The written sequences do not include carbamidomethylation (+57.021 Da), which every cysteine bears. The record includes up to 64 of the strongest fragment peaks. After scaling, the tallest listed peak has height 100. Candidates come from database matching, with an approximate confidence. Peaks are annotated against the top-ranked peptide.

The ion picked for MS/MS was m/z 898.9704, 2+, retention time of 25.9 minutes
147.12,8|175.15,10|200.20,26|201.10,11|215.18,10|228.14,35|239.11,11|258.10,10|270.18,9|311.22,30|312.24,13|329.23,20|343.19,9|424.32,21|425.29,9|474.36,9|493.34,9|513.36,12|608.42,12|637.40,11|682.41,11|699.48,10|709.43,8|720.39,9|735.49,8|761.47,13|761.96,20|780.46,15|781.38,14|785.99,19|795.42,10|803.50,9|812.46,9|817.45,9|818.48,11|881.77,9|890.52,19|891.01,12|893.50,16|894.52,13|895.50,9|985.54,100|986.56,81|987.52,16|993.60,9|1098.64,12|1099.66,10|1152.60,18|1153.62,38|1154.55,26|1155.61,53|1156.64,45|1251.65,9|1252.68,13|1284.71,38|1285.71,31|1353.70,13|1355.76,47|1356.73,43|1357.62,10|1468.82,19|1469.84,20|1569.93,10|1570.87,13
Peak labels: y1 = 175.15, y4 = 474.36, y5 = 637.40, y8 = 985.54, y8^2 = 493.34, y9 = 1098.64, y10 = 1155.61, y11 = 1284.71, y12 = 1355.76, y13 = 1468.82, y14 = 1569.93, b2 = 228.14, b3 = 329.23, b5 = 513.36, b7 = 699.48, b8 = 812.46, b3-H2O = 311.22, b4-H2O = 424.32, b7-NH3 = 682.41, b8-NH3 = 795.42, a2 = 200.20, y9 isotope = 1099.66, y10 isotope = 1156.64, y11 isotope = 1285.71, y12 isotope = 1356.73, y13 isotope = 1469.84
Proposed sequence: NLTLAEGLPNHYEAVR (near certain, 99%)
Modified residues: none | Molecular formula: C79H125N23O25 | Precursor mass error: +2.5 ppm | Explained intensity: 54% | Observed mass: 1795.926 Da

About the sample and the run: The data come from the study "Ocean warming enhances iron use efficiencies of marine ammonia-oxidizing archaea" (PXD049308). Sampled organism(s): Nitrosopumilus maritimus SCM1. Recorded for this sample: strain: SCM1; material: whole cells; medium: trace metal clean medium with 1 mM ammonia. Enzymatic digestion was performed using trypsin. Measured on Orbitrap Fusion. Fragments were measured at unit resolution, so match them within 0.5 m/z.